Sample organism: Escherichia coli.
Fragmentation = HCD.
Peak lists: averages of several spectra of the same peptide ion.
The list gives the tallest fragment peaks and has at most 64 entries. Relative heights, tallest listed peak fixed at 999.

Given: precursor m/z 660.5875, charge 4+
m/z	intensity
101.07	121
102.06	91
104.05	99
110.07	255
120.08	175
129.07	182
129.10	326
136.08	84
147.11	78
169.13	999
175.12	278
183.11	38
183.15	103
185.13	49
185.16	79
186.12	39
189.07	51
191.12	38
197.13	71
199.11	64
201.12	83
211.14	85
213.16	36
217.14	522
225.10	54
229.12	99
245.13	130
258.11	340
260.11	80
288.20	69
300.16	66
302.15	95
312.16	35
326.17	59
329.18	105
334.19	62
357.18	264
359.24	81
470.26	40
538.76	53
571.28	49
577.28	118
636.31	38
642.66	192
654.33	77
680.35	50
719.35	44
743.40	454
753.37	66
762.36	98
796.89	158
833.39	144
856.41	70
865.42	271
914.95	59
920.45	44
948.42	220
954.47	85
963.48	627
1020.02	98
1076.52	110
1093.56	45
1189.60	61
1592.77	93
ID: LMGAEVIPVHSGSATLKDAC[Carbamidomethyl]NEALR, high
Modifications: carbamidomethylation on C20
Molecular formula: C111H187N33O37S2
Calculated mass: 2638.3207 Da
Share of listed intensity explained: 79%
Taxon: Escherichia coli
Residues whose order the peaks leave open: L1-M2, A4-V6, G12-T15, C20-E22
Marked peaks:
- internal-PV-CO, 169.13
- y18++, 963.48
- a2, 217.14
- internal-GAE, 258.11
- y1, 175.12
- y16++, 865.42
- internal-GAEV, 357.18
- imm H, 110.07
- y8, 948.42
- y18+++, 642.66
- internal-GA, 129.07
- y15++, 796.89
- y7, 833.39
- b2, 245.13
- internal-GA-CO, 101.07
- y16+++, 577.28
- y9, 1076.52
- internal-IP-CO, 183.15
- imm M, 104.05
- internal-EV, 229.12
- y6, 762.36
- y19++, 1020.02
- b3, 302.15
- y15, 1592.77
- imm E, 102.06
- y18-H2O++, 954.47
- internal-IP, 211.14
- internal-EV-CO, 201.12
- y3, 359.24
- internal-MGA, 260.11
- internal-VI-CO, 185.16
- internal-PV, 197.13
- y16-H2O++, 856.41
- y2, 288.20
- y14++, 753.37
- internal-AEV, 300.16
- internal-PVH, 334.19
- y10, 1189.60
- y17++, 914.95
- internal-HS, 225.10
- y9++, 538.76
- internal-MG, 189.07
- y19+++, 680.35
- internal-AL, 185.13
- internal-VI, 213.16